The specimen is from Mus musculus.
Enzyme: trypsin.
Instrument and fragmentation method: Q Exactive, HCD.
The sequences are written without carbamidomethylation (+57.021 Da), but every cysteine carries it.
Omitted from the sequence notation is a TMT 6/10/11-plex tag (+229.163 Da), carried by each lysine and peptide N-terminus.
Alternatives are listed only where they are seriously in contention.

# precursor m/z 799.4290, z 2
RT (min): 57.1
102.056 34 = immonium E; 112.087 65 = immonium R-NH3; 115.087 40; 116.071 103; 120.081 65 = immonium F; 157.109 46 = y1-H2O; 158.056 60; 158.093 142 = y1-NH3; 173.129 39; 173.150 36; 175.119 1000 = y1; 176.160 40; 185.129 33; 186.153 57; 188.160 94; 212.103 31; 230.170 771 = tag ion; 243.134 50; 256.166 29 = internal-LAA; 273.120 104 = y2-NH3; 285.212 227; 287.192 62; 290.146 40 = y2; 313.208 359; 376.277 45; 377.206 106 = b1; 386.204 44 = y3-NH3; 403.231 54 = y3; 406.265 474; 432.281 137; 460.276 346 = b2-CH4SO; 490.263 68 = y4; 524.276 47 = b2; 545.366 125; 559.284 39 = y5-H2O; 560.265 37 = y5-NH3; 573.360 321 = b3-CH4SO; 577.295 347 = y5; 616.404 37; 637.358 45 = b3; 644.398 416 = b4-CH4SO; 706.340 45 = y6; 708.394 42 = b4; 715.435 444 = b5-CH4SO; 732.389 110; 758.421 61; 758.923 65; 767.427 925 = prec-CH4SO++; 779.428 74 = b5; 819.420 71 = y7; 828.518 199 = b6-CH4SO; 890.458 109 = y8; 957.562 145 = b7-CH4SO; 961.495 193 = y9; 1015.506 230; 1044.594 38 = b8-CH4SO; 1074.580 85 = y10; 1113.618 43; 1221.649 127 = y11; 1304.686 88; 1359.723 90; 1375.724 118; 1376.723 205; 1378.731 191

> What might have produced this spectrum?
M[+15.9949]FLAALESSLDR
Match confidence: almost certain, 99%
Alternative assignments: none

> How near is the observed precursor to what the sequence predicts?
A theoretical m/z of 799.4265 puts the error at +3.1 ppm.

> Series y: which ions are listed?
y1, y2, y3, y4, y5, y6, y7, y8, y9, y10 and y11.

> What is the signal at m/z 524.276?
The peak at m/z 524.276 belongs to b2, i.e. the first 2 residues (MF), charge 1+.